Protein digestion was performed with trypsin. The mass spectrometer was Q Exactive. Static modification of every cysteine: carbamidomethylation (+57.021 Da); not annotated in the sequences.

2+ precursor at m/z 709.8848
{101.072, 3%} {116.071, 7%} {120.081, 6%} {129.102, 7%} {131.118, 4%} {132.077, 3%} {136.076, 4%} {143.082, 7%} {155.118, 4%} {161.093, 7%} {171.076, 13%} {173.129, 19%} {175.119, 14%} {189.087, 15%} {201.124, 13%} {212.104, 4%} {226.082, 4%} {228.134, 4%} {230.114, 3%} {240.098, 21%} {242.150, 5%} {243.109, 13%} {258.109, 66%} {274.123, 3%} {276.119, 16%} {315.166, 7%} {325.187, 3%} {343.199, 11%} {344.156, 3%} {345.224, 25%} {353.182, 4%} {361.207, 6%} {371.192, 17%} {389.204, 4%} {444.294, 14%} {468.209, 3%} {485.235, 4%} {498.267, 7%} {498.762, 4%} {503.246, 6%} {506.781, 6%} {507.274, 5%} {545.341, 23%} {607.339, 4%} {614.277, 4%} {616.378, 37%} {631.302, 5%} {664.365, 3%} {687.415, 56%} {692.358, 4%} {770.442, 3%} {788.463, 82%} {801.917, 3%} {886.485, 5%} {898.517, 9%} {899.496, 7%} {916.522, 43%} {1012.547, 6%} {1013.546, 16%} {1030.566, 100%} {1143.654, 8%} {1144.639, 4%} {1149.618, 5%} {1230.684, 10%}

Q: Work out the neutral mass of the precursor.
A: 1417.755 Da. Working: subtract the proton mass 1.00728 from the m/z, then multiply by 2.

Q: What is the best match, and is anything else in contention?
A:
1) STSINQTAATVGLR (very high, 99%)

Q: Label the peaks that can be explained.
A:
immonium Q	101.072
int(AA)	143.082
a2	161.093
b2-H2O	171.076
int(SI-CO)	173.129
y1	175.119
b2	189.087
int(SI)	201.124
int(QT-H2O)	212.104
int(IN)	228.134
int(QT)	230.114
int(NQ)	243.109
b3-H2O	258.109
b3	276.119
int(SIN)	315.166
int(AATV)	343.199
int(NQT)	344.156
y3	345.224
a4	361.207
b4-H2O	371.192
b4	389.204
y4	444.294
b5-H2O	485.235
b5	503.246
y10-H2O^2	506.781
y10-NH3^2	507.274
y5	545.341
b6-NH3	614.277
y6	616.378
b6	631.302
y7	687.415
y8	788.463
y9-H2O	898.517
y9-NH3	899.496
y9	916.522
y10-H2O	1012.547
y10-NH3	1013.546
y10	1030.566
y11	1143.654
y12	1230.684

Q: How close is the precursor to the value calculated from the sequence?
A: Error in ppm: +1.8 (calculated m/z 709.8835).

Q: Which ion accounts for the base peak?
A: The signal at m/z 1030.566 corresponds to y10, namely the last 10 residues (NQTAATVGLR), charge 1+.

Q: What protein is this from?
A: Gram-negative porin family protein (C7S16_4440, A0AAW9CL64, Burkholderia thailandensis), residues 358 to 371.